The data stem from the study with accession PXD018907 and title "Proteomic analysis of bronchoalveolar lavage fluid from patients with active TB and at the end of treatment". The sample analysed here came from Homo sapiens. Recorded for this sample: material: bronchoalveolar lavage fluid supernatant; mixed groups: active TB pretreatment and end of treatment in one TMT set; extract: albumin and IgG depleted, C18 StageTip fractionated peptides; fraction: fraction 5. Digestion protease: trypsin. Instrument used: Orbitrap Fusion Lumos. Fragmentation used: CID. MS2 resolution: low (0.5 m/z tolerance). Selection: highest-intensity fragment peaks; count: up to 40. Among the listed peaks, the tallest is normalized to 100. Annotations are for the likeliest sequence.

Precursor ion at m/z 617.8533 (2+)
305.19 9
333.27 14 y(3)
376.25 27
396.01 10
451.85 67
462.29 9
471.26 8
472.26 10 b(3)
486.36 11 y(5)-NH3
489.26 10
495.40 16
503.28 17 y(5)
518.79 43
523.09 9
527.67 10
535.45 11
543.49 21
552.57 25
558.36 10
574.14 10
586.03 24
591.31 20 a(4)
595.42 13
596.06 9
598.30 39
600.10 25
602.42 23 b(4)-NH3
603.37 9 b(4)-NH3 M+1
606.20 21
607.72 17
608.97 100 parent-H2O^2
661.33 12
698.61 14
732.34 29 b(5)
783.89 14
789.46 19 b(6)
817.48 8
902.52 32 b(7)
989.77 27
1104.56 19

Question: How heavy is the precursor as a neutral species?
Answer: 1233.692 Da = 2 × (m/z − 1.00728).

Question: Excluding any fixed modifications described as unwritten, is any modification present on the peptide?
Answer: Modified: yes (a TMT 6/10/11-plex tag on the N-terminus).

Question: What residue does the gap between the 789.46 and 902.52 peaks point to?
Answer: The spacing comes out at 113.06. That corresponds to leucine or isoleucine (L/I), residue mass 113.08.

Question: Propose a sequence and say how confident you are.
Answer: [TMT6plex]-QGGFLGLSNI
P(correct): 0.99
Also possible: n/a